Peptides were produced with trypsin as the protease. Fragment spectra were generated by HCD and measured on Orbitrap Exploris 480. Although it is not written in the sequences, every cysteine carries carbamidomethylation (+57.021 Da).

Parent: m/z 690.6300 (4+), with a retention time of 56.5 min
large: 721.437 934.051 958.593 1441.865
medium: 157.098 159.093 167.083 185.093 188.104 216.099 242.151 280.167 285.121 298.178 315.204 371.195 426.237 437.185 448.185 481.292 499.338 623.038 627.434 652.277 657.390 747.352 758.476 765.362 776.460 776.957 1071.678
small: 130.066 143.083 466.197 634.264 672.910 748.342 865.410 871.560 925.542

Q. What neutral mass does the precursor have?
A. Applying (m/z − 1.00728) × 4 yields 2758.491 Da.

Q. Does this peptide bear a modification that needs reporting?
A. No, there is none to report.

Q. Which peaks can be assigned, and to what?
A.
| m/z | ion |
|---|---|
| 157.098 | int PS-CO |
| 159.093 | imm(W) |
| 167.083 | int PS-H2O |
| 185.093 | int PS |
| 188.104 | a2 |
| 216.099 | b2 |
| 242.151 | int LQ |
| 280.167 | int PSL-H2O |
| 285.121 | b3-H2O |
| 298.178 | int PSL |
| 371.195 | int PSSV |
| 426.237 | int LQPS |
| 437.185 | int SYW |
| 448.185 | b4-H2O |
| 466.197 | b4 |
| 481.292 | y13(3+) |
| 499.338 | y4 |
| 623.038 | y17(3+) |
| 627.434 | y5 |
| 634.264 | b5-H2O |
| 652.277 | b5 |
| 672.910 | y12(2+) |
| 721.437 | y13(2+) |
| 747.352 | b6-H2O |
| 748.342 | b6-NH3 |
| 758.476 | y6 |
| 765.362 | b6 |
| 776.460 | y14-H2O(2+) |
| 776.957 | y14-NH3(2+) |
| 871.560 | y7 |
| 925.542 | y17-NH3(2+) |
| 934.051 | y17(2+) |
| 958.593 | y8 |
| 1071.678 | y9 |
| 1441.865 | y13 |

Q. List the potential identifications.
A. NTSYWLQPSLQPSSVISIMKPVRK (confidence 0.99)